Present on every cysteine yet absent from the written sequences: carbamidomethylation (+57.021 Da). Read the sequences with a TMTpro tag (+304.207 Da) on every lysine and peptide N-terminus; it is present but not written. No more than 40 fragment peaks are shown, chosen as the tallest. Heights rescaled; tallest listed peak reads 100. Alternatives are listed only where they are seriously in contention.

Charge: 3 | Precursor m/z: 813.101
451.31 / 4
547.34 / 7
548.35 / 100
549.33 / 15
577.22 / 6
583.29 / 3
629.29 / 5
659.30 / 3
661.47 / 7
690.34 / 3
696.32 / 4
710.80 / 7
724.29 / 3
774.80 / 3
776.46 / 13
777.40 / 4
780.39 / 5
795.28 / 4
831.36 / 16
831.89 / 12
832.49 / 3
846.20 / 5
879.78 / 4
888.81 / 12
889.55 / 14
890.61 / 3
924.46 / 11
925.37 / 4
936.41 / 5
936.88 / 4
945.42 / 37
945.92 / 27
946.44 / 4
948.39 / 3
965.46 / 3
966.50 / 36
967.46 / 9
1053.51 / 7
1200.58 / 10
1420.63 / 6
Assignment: MQDTSVSFGYQLDLPK, 0.99
Mods: only the fixed ones
Calculated monoisotopic mass: 2436.2856 Da
Cleavages seen: 11 of 15
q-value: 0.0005
Source protein: Mitochondrial import receptor subunit TOM40 homolog (TOMM40, O96008)
Location: 294-309
Species: Homo sapiens
Measured neutral mass: 2436.281 Da
Order not fixed by the main ion series: M1-T4, S5-V6
Ions assigned: {"y1": 451.31, "b2-NH3": 547.34, "y2": 548.35, "y2 13C": 549.33, "b9 2+": 629.29, "y3": 661.47, "b10 2+": 710.80, "b11 2+": 774.80, "y4": 776.46, "y4 13C": 777.40, "b4": 780.39, "b12 2+": 831.36, "b13 2+": 888.81, "y5": 889.55, "y5 13C": 890.61, "b14-H2O 2+": 936.41, "b14 2+": 945.42, "b6-H2O": 948.39, "b6": 966.50, "b6 13C": 967.46, "b7": 1053.51, "b8": 1200.58, "b10": 1420.63}

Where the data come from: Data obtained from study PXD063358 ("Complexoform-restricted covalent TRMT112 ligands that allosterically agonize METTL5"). Organism(s): Homo sapiens. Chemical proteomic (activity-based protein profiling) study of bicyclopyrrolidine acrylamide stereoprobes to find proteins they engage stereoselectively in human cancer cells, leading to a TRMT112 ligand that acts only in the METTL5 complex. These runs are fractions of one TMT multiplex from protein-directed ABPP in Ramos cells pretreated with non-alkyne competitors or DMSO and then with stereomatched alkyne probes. Recorded for this sample: strain: Ramos; material: cells; extract: streptavidin enrichment of probe-labelled proteins (protein-directed ABPP); method: TMT multiplex, MS3, Orbitrap; multiplexed conditions: DMSO or competitors FWG-1A, FWG-1B, FWG-2A, FWG-2B (50 µM, 3 h) followed by alkyne probes FWG-3A, FWG-3B, FWG-4A, FWG-4B (10 µM, 1 h); fraction: 08. Protein cleavage by trypsin. MS/MS fragmentation: CID. Fragment tolerance: 0.5 m/z.